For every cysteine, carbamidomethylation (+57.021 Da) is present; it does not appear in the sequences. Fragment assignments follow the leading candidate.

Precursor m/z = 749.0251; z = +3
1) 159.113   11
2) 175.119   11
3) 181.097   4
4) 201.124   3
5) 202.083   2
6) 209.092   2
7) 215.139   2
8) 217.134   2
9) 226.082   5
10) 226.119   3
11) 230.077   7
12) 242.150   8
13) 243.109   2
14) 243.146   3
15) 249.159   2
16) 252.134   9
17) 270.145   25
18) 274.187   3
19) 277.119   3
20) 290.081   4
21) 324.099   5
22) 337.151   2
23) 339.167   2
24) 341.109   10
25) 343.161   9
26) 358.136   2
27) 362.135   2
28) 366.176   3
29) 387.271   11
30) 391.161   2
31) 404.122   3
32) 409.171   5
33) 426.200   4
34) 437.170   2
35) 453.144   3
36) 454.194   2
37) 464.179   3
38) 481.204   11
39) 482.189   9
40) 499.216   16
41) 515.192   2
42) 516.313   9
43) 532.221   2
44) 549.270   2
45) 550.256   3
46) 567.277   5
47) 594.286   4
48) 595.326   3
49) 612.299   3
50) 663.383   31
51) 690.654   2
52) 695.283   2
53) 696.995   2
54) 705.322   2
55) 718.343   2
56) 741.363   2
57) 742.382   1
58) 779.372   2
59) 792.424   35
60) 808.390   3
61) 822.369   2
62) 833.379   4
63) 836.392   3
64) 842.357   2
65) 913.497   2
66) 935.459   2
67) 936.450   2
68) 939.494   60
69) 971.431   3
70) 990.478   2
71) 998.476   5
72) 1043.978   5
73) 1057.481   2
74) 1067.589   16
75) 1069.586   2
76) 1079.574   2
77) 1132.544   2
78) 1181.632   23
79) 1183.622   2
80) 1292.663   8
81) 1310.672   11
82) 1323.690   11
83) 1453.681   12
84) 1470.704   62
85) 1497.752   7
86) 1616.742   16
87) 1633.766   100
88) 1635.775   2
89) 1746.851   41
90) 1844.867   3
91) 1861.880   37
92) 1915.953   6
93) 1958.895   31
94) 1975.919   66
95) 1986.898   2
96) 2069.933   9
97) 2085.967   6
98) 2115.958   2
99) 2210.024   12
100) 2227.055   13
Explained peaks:
* 175.119 = y1 +R
* 274.187 = y2 +V
* 387.271 = y3 +L
* 516.313 = y4 +E
* 663.383 = y5 +F
* 792.424 = y6 +E
* 939.494 = y7 +F
* 1067.589 = y8 +K
* 1181.632 = y9 +N
* 1310.672 = y10 +E
* 1470.704 = y11 +C
* 1633.766 = y12 +Y
* 1746.851 = y13 +I
* 1861.880 = y14 +D
* 1975.919 = y15 +N
* 270.145 = b2 +[Formyl]-IQ
* 499.216 = b4 +ND
* 612.299 = b5 +I
* 1292.663 = y10-H2O
* 1453.681 = y11-NH3
* 1616.742 = y12-NH3
* 808.390 = y12-H2O 2+
* 1844.867 = y14-NH3
* 1958.895 = y15-NH3
* 2085.967 = y16-H2O
* 1043.978 = y16-NH3 2+
* 252.134 = b2-H2O
* 366.176 = b3-H2O
* 481.204 = b4-H2O
* 482.189 = b4-NH3
* 594.286 = b5-H2O
* 242.150 = a2
* 202.083 = int. ND-CO
* 230.077 = int. ND
* 243.109 = int. QN
* 243.146 = int. NK
* 277.119 = int. FE
* 290.081 = int. CE
* 324.099 = int. YC
* 343.161 = int. NDI
* 358.136 = int. QND
* 404.122 = int. CEN
* 453.144 = int. YCE
* 532.221 = int. CENK
Plausible peptides:
* [Formyl]-IQNDIYCENKFEFELVR, 35%
* other, 65%
Measured neutral mass: 2244.053 Da

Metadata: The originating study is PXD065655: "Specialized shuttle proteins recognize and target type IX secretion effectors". Organism(s): Flavobacterium johnsoniae. Proteins were digested with trypsin. Mass spectrometer: Q Exactive Plus. Peaks come from MaxQuant's processed lists, in which most multiply charged fragments are given as 1+.